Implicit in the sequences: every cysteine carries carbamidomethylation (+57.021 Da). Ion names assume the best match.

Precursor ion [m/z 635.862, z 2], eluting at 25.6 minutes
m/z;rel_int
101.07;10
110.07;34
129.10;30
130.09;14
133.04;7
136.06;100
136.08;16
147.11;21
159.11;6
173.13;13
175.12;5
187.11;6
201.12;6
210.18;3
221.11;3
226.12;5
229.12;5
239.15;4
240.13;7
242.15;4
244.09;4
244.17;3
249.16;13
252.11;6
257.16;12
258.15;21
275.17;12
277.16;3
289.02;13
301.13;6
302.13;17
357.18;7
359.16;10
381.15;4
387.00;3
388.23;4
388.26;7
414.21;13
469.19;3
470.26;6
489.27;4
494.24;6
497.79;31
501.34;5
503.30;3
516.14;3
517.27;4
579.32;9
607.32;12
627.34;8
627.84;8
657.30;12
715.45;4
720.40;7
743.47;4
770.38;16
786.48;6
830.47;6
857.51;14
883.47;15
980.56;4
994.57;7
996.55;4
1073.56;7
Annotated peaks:
- 101.07: imm Q
- 110.07: imm H
- 129.10: y1-H2O
- 130.09: y1-NH3
- 136.08: imm Y
- 147.11: y1
- 242.15: IQ internal
- 244.09: NE internal
- 249.16: a2
- 252.11: HN internal
- 257.16: y2-H2O
- 258.15: y2-NH3
- 275.17: y2
- 277.16: b2
- 301.13: YH internal
- 357.18: NEI internal
- 381.15: HNE internal
- 388.26: y3
- 414.21: b3
- 470.26: NEIL internal
- 489.27: y8-NH3++
- 494.24: HNEI internal
- 497.79: y8++
- 501.34: y4
- 579.32: y9++
- 627.34: p-NH3++
- 627.84: p-NH3++ isotope
- 657.30: b5
- 743.47: y6
- 770.38: b6
- 857.51: y7
- 883.47: b7
- 994.57: y8
- 996.55: b8
Possible sequences: {"IYHNEILIQK": "99%"}
Calculated monoisotopic mass: 1269.7081 Da; Bonds covered: 9 of 9; From protein: ZP domain-containing protein-like isoform X1 (LOC116301747, A0A6P8IIX6); Protein positions: 392-401; Neutral mass: 1269.709 Da; Residues the ladder does not order: none

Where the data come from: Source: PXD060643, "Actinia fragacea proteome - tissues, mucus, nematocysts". Species of origin: Actinia fragacea. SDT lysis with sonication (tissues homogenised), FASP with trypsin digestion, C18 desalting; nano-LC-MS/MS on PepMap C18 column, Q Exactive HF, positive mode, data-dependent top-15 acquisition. Sample conditions: extract: SDT buffer protein extract, trypsin digest. The proteins underwent trypsin digestion. Setup: Q Exactive HF, HCD.